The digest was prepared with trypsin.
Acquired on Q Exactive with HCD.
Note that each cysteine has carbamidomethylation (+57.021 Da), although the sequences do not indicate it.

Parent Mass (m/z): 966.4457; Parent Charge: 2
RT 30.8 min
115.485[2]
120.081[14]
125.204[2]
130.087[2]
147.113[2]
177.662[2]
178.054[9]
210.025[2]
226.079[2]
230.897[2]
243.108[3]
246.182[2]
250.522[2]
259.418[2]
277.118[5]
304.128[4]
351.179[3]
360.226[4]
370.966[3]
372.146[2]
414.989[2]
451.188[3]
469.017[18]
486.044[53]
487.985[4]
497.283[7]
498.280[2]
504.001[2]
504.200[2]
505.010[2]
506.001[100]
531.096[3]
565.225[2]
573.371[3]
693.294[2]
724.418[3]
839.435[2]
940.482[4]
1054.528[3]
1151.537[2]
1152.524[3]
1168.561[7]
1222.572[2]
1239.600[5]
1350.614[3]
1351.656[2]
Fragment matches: 147.113 y1, 246.182 y2, 360.226 y3, 497.283 y4, 724.418 y6, 839.435 y7, 940.482 y8, 1054.528 y9, 1168.561 y10, 1239.600 y11, 451.188 b4, 565.225 b5, 693.294 b6, 130.087 y1-NH3, 1151.537 y10-NH3, 1222.572 y11-NH3, 1350.614 y12-NH3, 304.128 b3-H2O, 351.179 internal-HNV, 120.081 immonium F
Shortlist:
1. SSFENQANNTDNIHNVK [high]
PTMs: none | Formula: C79H122N26O31 | Precursor mass error: -0.0 ppm | Intensity explained: 24% | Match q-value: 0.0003